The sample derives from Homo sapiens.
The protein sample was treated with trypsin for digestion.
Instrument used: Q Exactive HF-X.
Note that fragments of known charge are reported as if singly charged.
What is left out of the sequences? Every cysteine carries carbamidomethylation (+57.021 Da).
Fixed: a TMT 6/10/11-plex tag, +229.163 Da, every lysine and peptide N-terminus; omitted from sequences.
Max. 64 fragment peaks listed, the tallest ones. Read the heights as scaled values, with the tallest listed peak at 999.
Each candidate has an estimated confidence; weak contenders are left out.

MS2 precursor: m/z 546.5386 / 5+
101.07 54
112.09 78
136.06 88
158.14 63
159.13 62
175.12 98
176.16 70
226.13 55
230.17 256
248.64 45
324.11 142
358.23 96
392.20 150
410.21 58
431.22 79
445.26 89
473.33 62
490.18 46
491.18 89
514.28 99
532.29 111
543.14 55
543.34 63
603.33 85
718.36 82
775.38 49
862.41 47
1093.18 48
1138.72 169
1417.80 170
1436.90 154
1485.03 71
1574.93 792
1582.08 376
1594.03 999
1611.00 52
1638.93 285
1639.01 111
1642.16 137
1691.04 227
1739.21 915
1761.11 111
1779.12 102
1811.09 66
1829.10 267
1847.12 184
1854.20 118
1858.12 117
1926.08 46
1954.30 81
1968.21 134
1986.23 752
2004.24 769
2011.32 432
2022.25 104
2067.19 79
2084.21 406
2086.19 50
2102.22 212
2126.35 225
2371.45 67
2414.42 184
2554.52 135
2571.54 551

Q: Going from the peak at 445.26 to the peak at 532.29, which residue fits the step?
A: gap=87.03; residue=serine (S); residue mass=87.03

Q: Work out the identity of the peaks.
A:
101.07  imm. Q
230.17  cleaved tag
358.23  b1
445.26  b2
473.33  y2
514.28  b3-H2O
532.29  b3
543.14  precursor-NH3^5+
543.34  precursor-NH3^5+ 13C
603.33  b4
718.36  b5
775.38  b6
862.41  b7
1642.16  y6
1739.21  y7
1954.30  y9
2011.32  y10
2126.35  y11
2371.45  y14

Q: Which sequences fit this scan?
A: QSSADGSQPPKKKPK
How sure: confident

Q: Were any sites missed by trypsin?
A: Missed sites: 2, after K11 and K12.

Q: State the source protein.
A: Retinoblastoma-binding protein 5 (RBBP5, Q15291), residues 439 to 453.

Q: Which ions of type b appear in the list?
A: b1, b2, b3, b4, b5, b6 and b7.